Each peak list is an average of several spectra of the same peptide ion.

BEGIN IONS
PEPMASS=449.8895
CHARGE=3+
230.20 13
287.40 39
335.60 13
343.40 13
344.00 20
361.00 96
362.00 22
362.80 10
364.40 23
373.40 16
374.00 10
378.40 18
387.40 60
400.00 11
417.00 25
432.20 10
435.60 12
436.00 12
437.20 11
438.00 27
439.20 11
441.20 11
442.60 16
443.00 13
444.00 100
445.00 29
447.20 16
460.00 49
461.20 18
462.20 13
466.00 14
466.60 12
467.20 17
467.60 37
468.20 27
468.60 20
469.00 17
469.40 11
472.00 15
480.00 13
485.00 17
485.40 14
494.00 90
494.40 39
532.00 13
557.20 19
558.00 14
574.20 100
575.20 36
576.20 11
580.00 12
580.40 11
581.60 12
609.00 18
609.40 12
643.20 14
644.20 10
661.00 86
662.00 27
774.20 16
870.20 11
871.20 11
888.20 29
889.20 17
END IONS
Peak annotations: y2 at 361.00, y3 at 460.00, y4 at 574.20, y4++ at 287.40, y7++ at 466.00, y9++ at 580.40, b4 at 417.00, b5 at 532.00, b6 at 661.00, b7 at 774.20, b7++ at 387.40, b8 at 888.20, b9++ at 494.00, b8-H2O at 870.20, y5++ or y2-NH3 at 344.00, precursor-H2O+++ at 444.00, y2 isotope at 362.00, y4 isotope at 575.20, b6 isotope at 662.00, b8 isotope at 889.20
Leading candidate: TSEVDELNVWR (prob. 99%)
Mods: none
Molecular formula: C58H90N16O21
Monoisotopic mass: 1346.6466 Da
Residues the ladder does not order: T1-S2, E3-V4, W10-R11

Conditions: The biological material was derived from Danio rerio. The data were collected using CID fragmentation. Expect fragment mass errors of up to 0.5 m/z.